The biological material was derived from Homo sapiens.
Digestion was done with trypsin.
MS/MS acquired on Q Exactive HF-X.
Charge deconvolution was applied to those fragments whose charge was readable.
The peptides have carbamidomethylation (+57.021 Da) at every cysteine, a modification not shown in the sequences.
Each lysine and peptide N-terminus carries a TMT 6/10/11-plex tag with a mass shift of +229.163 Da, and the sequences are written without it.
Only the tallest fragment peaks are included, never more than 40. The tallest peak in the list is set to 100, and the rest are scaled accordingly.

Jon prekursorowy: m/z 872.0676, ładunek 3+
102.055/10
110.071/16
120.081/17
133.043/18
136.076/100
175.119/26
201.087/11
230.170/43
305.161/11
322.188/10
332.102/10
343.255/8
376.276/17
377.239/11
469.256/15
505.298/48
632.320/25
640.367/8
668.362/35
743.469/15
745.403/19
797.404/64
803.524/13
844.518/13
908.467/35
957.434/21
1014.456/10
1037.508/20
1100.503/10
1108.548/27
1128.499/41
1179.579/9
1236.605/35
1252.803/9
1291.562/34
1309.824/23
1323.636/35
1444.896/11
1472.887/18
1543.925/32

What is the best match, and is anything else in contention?
1. FQYECGNYSGAAEYLYFFR: 99%

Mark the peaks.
{"175.119": "y1", "322.188": "y2", "469.256": "y3", "632.320": "y4", "745.403": "y5", "908.467": "y6", "1037.508": "y7", "1108.548": "y8", "1179.579": "y9", "1236.605": "y10", "1323.636": "y11", "377.239": "b1", "505.298": "b2", "668.362": "b3", "797.404": "b4", "957.434": "b5", "1014.456": "b6", "1128.499": "b7", "1291.562": "b8", "305.161": "y2-NH3", "640.367": "a3", "1100.503": "a7", "201.087": "internal AE", "332.102": "internal CGN", "102.055": "immonium E", "120.081": "immonium F", "133.043": "immonium C(cam)", "136.076": "immonium Y", "230.170": "cleaved tag"}

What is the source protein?
Eukaryotic translation initiation factor 3 subunit E (EIF3E, P60228), residues 137 to 155.